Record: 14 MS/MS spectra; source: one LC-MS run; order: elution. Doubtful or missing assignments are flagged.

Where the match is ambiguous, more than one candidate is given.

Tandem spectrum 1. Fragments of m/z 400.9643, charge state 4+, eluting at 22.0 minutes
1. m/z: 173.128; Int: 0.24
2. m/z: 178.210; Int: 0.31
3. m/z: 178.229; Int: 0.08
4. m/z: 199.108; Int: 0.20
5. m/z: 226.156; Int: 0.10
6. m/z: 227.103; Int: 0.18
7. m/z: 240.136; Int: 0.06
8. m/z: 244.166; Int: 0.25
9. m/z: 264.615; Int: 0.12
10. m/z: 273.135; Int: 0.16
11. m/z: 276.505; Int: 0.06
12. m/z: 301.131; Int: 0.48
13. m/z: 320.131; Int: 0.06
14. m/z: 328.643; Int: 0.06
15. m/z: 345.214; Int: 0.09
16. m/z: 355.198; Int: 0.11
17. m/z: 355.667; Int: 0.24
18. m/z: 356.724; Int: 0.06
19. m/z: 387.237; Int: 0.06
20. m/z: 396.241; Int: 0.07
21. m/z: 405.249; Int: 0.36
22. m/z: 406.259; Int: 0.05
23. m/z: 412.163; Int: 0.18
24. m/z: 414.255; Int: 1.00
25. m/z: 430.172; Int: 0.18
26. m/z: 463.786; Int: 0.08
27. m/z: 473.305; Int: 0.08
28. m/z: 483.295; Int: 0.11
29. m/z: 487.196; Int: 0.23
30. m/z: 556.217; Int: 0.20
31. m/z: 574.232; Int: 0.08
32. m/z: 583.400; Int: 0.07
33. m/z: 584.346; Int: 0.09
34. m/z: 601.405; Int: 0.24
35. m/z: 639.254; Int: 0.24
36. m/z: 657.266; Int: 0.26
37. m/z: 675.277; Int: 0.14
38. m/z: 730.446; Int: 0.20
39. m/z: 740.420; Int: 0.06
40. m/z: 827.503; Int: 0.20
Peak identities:
244.166	y2
345.214	y3
473.305	y4
601.405	y5
730.446	y6
827.503	y7
414.255	y7^2+
276.505	y7^3+
463.786	y8^2+
301.131	b2
430.172	b3
487.196	b4
574.232	b5
675.277	b6
226.156	y2-H2O
583.400	y5-H2O
356.724	y6-H2O^2+
405.249	y7-H2O^2+
412.163	b3-H2O
556.217	b5-H2O
657.266	b6-H2O
273.135	a2
199.108	TP internal
227.103	PE internal
355.198	PEK internal
483.295	PEKK internal
584.346	PEKKT internal
Candidate peptides:
1. HYEGSTVPEKKTPK (99%)
Chemical formula: C71H113N19O23
Bond coverage: 11 of 13

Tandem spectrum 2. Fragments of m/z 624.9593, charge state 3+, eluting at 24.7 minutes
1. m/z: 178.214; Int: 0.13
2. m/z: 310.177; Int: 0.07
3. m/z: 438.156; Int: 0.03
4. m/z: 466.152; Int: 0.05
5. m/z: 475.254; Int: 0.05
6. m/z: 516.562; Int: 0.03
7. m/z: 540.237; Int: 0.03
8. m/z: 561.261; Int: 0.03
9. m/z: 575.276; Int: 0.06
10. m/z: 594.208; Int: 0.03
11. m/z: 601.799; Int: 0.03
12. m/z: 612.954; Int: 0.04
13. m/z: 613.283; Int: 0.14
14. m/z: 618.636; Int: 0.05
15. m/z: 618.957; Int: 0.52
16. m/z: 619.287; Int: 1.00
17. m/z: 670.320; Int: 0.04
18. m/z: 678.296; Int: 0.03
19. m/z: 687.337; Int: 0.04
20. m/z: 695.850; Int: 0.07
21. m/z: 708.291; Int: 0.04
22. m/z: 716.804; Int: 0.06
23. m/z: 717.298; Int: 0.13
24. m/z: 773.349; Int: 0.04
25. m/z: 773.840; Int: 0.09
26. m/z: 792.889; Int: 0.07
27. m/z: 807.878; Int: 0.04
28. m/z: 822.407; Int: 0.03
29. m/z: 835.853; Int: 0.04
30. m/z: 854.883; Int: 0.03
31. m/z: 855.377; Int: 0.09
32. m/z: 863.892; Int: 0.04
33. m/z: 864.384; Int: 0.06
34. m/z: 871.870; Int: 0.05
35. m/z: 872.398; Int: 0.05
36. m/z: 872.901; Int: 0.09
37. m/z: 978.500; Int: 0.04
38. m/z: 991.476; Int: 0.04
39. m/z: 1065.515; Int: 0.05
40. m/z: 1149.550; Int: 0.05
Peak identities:
310.177	y2
991.476	y7
1149.550	y9
575.276	y9^2+
695.850	y11^2+
792.889	y13^2+
872.901	y14^2+
863.892	b14^2+
687.337	y11-NH3^2+
466.152	b4-NH3
594.208	b5-NH3
864.384	b8-H2O
716.804	b12-H2O^2+
717.298	b12-NH3^2+
773.349	b13-H2O^2+
773.840	b13-NH3^2+
854.883	b14-H2O^2+
855.377	b14-NH3^2+
618.957	parent-H2O^3+
619.287	parent-NH3^3+
Candidate peptides:
1. QC(cam)GHQISAC(cam)HRDIYK (99%)
Chemical formula: C77H121N27O24S2
Bond coverage: 7 of 14

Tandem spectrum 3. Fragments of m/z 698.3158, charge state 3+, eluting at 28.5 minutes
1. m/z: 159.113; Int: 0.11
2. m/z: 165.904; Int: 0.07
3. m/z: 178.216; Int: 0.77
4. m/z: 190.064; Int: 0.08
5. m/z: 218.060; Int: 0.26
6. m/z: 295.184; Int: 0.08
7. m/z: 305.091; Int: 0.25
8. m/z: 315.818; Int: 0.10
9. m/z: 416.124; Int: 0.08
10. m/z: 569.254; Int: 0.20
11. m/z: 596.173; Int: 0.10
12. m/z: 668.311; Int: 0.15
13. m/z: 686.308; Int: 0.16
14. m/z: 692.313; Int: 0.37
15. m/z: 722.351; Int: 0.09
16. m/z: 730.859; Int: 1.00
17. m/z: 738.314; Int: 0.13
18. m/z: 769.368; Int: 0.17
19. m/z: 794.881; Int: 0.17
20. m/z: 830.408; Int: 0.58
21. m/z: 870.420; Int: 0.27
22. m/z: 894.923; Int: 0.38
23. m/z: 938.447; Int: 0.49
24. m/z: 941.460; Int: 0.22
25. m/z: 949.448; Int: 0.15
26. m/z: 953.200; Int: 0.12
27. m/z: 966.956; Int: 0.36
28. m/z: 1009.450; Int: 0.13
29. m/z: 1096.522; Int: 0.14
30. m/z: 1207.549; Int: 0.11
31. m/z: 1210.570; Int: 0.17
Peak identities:
569.254	y4
668.311	y5
769.368	y6
870.420	y7
941.460	y8
1207.549	y10
730.859	y12^2+
794.881	y13^2+
830.408	y14^2+
894.923	y15^2+
938.447	y16^2+
966.956	y17^2+
218.060	b2
305.091	b3
722.351	y12-NH3^2+
416.124	b4-H2O
190.064	a2
692.313	parent-H2O^3+
Candidate peptides:
1. C(cam)GSEAQPRHEATTVSC(cam)FR (99%)
Chemical formula: C84H133N29O30S2
Bond coverage: 12 of 17

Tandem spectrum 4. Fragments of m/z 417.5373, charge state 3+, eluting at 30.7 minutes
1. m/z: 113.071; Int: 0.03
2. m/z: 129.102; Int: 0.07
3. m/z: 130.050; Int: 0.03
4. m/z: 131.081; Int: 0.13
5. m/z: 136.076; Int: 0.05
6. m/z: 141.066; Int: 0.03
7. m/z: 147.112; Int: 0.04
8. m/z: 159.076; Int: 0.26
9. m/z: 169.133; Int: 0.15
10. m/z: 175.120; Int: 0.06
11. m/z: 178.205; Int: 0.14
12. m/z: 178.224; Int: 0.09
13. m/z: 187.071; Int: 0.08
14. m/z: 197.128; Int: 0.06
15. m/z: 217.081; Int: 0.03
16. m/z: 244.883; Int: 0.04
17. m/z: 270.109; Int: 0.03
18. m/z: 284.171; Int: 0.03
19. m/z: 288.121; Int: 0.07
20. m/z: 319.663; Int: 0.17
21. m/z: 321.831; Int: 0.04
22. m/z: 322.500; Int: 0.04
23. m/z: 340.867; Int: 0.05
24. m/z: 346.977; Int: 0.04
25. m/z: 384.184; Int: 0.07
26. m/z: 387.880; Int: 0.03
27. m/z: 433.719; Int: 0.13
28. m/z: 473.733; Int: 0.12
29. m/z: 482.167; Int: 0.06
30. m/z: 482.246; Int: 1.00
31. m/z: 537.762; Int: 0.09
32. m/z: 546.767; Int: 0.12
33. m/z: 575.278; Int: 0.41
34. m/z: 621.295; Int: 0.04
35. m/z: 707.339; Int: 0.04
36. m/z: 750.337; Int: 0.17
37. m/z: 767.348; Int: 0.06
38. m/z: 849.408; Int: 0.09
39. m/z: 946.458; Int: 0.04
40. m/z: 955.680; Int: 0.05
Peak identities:
175.120	y1
319.663	y4^2+
384.184	y5^2+
433.719	y6^2+
482.246	y7^2+
321.831	y7^3+
546.767	y8^2+
575.278	y9^2+
159.076	b2
288.121	b3
621.295	y4-NH3
750.337	y5-NH3
849.408	y6-NH3
946.458	y7-NH3
473.733	y7-NH3^2+
537.762	y8-H2O^2+
141.066	b2-H2O
270.109	b3-H2O
131.081	a2
169.133	PV-CO internal
187.071	GE internal
197.128	PV internal
Candidate peptides:
1. TGEPVEFRC(cam)R (99%)
Chemical formula: C52H83N17O17S
Bond coverage: 7 of 9

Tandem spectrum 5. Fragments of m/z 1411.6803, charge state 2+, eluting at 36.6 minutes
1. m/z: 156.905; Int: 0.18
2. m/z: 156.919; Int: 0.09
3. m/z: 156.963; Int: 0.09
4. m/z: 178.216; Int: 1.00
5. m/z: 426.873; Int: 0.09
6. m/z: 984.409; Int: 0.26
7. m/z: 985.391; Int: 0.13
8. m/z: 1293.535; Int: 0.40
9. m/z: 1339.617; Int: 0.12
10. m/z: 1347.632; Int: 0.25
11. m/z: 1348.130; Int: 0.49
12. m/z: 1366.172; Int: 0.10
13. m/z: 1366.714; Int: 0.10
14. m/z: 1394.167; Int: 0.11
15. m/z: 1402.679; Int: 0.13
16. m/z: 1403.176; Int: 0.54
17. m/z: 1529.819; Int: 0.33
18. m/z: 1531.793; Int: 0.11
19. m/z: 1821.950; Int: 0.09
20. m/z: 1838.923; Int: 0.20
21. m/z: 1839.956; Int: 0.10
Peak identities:
1529.819	y13
1838.923	y16
1347.632	y22^2+
984.409	b7
1293.535	b10
1821.950	y16-NH3
1402.679	parent-H2O^2+
1403.176	parent-NH3^2+
1348.130	y22^2+ iso1
Candidate peptides:
1. KHWNEC(cam)EPPDSRRPSEIVIGQC(cam)K (60%)

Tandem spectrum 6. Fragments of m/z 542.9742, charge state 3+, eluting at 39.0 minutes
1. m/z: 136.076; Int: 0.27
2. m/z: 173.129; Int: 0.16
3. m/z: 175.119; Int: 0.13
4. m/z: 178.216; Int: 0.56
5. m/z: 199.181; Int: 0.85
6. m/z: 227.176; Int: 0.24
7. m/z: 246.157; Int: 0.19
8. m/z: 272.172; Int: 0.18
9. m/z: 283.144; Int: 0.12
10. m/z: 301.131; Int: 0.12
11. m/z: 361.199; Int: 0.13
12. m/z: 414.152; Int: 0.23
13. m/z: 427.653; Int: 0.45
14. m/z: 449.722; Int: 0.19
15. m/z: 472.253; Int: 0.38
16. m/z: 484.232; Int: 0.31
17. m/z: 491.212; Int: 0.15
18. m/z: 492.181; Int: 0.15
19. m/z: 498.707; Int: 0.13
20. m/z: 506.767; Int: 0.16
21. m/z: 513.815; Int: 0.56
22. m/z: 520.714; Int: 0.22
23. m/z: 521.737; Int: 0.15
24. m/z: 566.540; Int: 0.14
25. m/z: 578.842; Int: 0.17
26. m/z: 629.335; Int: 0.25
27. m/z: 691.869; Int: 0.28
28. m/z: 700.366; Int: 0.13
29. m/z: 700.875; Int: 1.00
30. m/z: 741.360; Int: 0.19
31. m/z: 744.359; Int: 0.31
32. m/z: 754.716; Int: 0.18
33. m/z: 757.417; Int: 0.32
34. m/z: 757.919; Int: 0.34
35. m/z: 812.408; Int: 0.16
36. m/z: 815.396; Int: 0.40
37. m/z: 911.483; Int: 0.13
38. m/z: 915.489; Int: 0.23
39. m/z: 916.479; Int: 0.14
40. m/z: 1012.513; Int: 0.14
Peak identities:
175.119	y1
246.157	y2
472.253	y4
700.366	y6
915.489	y8
578.842	y10^2+
700.875	y12^2+
757.417	y13^2+
227.176	b2
691.869	y12-H2O^2+
199.181	a2
757.919	y13^2+ iso1
Candidate peptides:
1. LIEDLKSKEVPEAR (99%)
Chemical formula: C71H123N19O24
Bond coverage: 8 of 13

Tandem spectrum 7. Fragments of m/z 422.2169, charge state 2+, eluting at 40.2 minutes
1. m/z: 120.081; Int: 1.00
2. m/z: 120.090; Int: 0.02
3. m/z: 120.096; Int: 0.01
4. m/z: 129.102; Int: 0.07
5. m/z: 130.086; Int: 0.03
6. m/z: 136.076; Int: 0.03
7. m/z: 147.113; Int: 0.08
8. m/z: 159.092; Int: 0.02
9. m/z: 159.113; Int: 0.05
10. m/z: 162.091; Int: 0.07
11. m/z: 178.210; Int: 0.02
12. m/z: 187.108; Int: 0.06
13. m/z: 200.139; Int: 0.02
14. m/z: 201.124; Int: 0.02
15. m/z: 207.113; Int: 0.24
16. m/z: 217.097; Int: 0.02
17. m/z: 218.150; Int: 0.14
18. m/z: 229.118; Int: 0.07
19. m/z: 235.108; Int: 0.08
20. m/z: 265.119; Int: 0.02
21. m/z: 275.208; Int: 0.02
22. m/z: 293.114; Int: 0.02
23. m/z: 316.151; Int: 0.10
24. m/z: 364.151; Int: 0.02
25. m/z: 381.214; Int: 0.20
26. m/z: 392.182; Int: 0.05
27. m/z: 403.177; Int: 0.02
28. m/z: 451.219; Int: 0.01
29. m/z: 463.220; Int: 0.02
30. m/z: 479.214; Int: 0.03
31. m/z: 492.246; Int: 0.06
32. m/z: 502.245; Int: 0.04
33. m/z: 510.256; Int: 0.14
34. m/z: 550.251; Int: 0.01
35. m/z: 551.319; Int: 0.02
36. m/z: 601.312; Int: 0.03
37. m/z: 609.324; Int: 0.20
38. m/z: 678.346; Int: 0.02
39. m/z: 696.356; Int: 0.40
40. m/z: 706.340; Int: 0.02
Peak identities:
147.113	y1
218.150	y2
381.214	y3
510.256	y4
609.324	y5
696.356	y6
235.108	b2
463.220	b4
129.102	y1-H2O
130.086	y1-NH3
200.139	y2-H2O
201.124	y2-NH3
492.246	y4-H2O
678.346	y6-H2O
217.097	b2-H2O
207.113	a2
159.113	SV-CO internal
187.108	SV internal
229.118	VE internal
265.119	EY-CO internal
293.114	EY internal
316.151	SVE internal
364.151	EYA internal
392.182	VEY internal
479.214	SVEY internal
120.081	imm F
136.076	imm Y
Candidate peptides:
1. FSVEYAK (99%)
Chemical formula: C40H58N8O12
Bond coverage: 6 of 6
Likely co-fragmented peptide: MRDVVLFEKK (3+), giving y2 275.208, b3 403.177, b4 502.245, y4 551.319, b5 601.312

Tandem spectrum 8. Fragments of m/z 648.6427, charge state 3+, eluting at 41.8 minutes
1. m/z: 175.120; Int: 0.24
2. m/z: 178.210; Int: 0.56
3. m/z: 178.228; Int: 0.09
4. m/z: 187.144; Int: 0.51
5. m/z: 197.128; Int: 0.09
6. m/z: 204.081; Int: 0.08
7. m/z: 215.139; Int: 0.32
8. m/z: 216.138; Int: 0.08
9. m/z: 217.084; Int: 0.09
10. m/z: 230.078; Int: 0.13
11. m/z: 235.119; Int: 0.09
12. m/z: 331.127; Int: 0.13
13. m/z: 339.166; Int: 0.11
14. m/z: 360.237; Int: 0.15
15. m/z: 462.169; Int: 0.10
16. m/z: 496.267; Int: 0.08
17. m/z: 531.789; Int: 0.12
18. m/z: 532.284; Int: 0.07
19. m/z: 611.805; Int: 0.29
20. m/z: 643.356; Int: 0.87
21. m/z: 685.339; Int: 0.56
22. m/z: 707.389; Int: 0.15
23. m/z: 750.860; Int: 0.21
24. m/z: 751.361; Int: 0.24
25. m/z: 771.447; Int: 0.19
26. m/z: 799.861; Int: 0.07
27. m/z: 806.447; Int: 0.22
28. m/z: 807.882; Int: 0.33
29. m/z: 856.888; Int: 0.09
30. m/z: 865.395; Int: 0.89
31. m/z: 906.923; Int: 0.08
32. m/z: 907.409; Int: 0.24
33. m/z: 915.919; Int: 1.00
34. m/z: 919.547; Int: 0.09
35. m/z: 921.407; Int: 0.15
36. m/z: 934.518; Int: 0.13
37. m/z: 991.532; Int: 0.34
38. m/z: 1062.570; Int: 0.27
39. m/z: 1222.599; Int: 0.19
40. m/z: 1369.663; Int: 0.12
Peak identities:
175.120	y1
360.237	y3
643.356	y6
771.447	y7
934.518	y8
991.532	y9
496.267	y9^2+
1062.570	y10
531.789	y10^2+
1222.599	y11
611.805	y11^2+
1369.663	y12
685.339	y12^2+
750.860	y13^2+
807.882	y14^2+
865.395	y15^2+
915.919	y16^2+
215.139	b2
856.888	y15-NH3^2+
907.409	y16-NH3^2+
197.128	b2-H2O
187.144	a2
217.084	TD internal
230.078	DN internal
331.127	TDN internal
462.169	TDNM internal
751.361	y13^2+ iso1
Candidate peptides:
1. ITDNMFC(cam)AGYKPGEGKR (99%)
Chemical formula: C83H130N24O26S2
Bond coverage: 13 of 16

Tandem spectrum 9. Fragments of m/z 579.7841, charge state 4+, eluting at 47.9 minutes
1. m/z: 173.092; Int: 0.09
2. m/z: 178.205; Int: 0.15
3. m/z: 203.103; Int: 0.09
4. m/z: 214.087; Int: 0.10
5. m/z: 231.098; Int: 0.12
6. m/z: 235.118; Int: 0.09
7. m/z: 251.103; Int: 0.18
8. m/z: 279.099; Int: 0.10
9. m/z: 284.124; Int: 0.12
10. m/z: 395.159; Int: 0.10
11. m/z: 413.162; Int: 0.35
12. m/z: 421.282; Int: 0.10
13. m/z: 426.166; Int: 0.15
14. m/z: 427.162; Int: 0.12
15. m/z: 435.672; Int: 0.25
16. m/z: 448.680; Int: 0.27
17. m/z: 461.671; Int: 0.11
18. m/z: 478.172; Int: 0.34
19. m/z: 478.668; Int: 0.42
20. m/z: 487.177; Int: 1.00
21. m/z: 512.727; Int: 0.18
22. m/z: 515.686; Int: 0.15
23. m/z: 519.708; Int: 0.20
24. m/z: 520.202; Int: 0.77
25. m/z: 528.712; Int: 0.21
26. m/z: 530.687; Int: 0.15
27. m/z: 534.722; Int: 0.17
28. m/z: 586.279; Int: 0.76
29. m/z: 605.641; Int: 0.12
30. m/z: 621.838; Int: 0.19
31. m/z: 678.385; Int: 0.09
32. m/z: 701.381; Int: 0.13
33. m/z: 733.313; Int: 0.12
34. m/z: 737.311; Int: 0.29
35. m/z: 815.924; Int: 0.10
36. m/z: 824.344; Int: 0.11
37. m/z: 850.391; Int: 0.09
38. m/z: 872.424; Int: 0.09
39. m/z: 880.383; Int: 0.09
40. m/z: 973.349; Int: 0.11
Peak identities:
621.838	y10^2+
678.385	y11^2+
872.424	y14^2+
605.641	y15^3+
284.124	b3-H2O
413.162	b4-H2O
173.092	a2
Candidate peptides:
1. EATEAANC(cam)NLLAKKQYGFC(cam)K (60%)
Likely co-fragmented peptide: DYFM(ox)PC(cam)PGR (2+), giving b2 279.099, b3 426.166, y5 586.279, y6 733.313, y7 880.383

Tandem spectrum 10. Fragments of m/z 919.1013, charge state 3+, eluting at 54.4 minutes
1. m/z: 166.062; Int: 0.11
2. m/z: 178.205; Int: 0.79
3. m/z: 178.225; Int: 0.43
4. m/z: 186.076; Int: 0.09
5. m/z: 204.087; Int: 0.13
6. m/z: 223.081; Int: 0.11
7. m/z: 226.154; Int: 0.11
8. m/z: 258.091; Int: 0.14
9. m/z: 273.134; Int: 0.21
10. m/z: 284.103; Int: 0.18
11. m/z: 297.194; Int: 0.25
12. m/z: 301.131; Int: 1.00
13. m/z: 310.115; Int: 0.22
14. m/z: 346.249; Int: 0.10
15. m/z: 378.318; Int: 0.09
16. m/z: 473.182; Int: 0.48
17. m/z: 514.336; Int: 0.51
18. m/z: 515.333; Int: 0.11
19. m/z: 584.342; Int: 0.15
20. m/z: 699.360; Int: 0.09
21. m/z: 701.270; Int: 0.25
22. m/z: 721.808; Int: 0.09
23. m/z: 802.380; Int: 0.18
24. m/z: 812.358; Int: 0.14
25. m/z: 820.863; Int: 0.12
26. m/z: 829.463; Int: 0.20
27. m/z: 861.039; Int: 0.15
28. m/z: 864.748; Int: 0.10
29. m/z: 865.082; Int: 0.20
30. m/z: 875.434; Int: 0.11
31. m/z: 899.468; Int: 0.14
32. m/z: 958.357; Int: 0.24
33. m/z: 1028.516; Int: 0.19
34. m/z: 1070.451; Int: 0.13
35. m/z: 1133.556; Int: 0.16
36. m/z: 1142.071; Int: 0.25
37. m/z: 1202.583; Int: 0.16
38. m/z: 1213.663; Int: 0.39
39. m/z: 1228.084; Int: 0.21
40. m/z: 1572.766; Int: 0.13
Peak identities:
346.249	y3
514.336	y5
829.463	y7
1213.663	y11
1572.766	y14
899.468	y16^2+
1142.071	y20^2+
1228.084	y22^2+
864.748	y23^3+
301.131	b2
473.182	b4
701.270	b6
958.357	b8
1133.556	y20-NH3^2+
273.134	a2
226.154	PK internal
258.091	PC(cam) internal
297.194	PAK internal
310.115	HGD internal
865.082	y23^3+ iso1
Candidate peptides:
1. YHGDPMPC(cam)PKEETPTSVWEPAKAK (90%)
Chemical formula: C122H183N31O38S2
Bond coverage: 10 of 23

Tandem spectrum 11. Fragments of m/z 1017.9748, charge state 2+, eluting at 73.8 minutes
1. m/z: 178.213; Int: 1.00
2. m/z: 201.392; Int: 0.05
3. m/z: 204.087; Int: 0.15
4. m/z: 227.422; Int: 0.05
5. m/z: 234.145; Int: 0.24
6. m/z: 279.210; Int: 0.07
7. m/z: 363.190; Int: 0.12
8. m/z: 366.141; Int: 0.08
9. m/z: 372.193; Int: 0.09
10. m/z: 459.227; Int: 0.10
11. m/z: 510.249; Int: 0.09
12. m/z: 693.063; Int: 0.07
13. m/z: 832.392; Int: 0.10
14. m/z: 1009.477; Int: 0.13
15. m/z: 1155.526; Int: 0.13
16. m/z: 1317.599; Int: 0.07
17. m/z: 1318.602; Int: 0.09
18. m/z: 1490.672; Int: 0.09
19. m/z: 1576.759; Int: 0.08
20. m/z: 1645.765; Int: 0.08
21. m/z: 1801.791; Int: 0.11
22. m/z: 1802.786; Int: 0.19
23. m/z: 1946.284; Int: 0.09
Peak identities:
234.145	y2
363.190	y3
510.249	y4
1317.599	y11
832.392	y15^2+
372.193	b3
459.227	b4
1801.791	b16
1645.765	y15-H2O
1009.477	parent-NH3^2+
1318.602	y11 iso1
1802.786	b16 iso1
Candidate peptides:
1. (pyro)-QFISSTAYNREGSTFESK (90%)
Chemical formula: C89H131N23O32
Bond coverage: 6 of 17

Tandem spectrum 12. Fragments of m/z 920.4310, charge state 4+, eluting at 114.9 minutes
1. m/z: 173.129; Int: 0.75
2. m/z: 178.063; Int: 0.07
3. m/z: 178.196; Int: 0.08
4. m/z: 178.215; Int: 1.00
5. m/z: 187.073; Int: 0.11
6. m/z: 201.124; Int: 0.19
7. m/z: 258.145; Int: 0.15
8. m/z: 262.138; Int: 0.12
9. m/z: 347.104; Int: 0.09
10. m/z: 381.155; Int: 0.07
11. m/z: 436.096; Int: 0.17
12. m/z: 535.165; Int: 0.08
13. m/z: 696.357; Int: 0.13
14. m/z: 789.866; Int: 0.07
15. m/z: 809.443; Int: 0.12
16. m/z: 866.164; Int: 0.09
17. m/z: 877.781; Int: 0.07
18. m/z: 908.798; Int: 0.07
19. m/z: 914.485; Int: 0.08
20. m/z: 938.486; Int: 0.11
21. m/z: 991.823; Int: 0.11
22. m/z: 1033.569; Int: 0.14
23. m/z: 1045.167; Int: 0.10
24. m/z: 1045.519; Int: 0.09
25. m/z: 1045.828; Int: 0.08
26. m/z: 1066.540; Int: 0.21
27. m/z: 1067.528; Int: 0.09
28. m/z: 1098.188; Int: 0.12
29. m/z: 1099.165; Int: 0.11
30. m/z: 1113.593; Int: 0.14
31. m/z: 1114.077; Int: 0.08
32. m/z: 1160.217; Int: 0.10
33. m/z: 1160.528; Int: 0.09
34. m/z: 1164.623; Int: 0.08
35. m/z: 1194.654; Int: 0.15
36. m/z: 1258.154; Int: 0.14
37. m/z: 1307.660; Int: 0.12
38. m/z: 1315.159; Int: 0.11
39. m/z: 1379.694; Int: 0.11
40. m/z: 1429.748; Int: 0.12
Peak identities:
262.138	y2
696.357	y6
809.443	y7
938.486	y8
1066.540	y9
1194.654	y10
1315.159	y23^2+
1379.694	y24^2+
1098.188	y28^3+
1160.217	y30^3+
201.124	b2
258.145	b3
173.129	a2
187.073	GE internal
347.104	GEC(cam) internal
436.096	C(cam)C(cam)D internal
535.165	C(cam)C(cam)DV internal
Candidate peptides:
1. SLGEC(cam)C(cam)DVEDSTTC(cam)FNTKGPLLKQELSSFIDK (90%)
Chemical formula: C155H248N40O57S3
Bond coverage: 11 of 31

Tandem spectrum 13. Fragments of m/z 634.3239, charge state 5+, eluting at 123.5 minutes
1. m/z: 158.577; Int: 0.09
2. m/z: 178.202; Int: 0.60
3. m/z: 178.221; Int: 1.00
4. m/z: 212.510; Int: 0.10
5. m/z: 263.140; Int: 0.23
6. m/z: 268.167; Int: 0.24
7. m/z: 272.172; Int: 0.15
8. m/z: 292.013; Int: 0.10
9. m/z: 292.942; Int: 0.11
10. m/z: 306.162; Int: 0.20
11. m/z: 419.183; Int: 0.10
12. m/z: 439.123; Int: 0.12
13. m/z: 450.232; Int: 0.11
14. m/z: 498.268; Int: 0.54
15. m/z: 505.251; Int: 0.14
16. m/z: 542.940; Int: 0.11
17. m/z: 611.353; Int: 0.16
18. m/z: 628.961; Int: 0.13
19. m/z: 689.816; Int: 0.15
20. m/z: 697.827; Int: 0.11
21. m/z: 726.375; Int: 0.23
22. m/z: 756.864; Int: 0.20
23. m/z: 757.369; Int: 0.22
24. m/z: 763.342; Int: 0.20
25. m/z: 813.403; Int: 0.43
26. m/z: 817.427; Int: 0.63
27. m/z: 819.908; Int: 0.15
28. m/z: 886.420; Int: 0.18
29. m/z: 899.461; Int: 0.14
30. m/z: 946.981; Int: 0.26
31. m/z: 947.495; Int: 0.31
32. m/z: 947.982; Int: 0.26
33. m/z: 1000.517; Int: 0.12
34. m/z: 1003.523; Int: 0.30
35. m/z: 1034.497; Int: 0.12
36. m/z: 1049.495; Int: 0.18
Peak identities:
272.172	y2
498.268	y4
611.353	y5
726.375	y6
886.420	y7
756.864	b14^2+
813.403	b15^2+
946.981	b18^2+
1003.523	b19^2+
268.167	PIG internal
757.369	b14^2+ iso1
Candidate peptides:
1. KSC(cam)HTGLGRSAGWNIPIGLLYC(cam)DLPEPR (90%)
Chemical formula: C139H219N41O40S2
Bond coverage: 9 of 27

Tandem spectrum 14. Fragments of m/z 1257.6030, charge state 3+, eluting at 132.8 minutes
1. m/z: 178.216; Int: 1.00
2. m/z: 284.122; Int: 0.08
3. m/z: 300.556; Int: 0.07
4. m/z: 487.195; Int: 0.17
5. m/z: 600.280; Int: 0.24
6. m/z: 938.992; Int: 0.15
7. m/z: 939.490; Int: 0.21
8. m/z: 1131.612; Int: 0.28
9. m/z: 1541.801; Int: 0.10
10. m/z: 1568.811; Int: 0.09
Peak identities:
1131.612	y10
938.992	y16^2+
487.195	b5
600.280	b6
284.122	PGE internal
939.490	y16^2+ iso1
Candidate peptides:
1. (pyro)-QGFGNIATNTDGKNYC(cam)GLPGEYWLGNDKISQLTR (60%)

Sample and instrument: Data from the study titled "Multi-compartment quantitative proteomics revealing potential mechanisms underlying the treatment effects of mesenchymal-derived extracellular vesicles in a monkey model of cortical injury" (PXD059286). The sample was prepared from Macaca mulatta. The sample: material: depleted plasma; health: cortical injury of primary motor cortex; time: 14 days after injury (before second infusion). The proteins had been digested by trypsin. How were the spectra acquired? On Orbitrap Fusion Lumos, using HCD.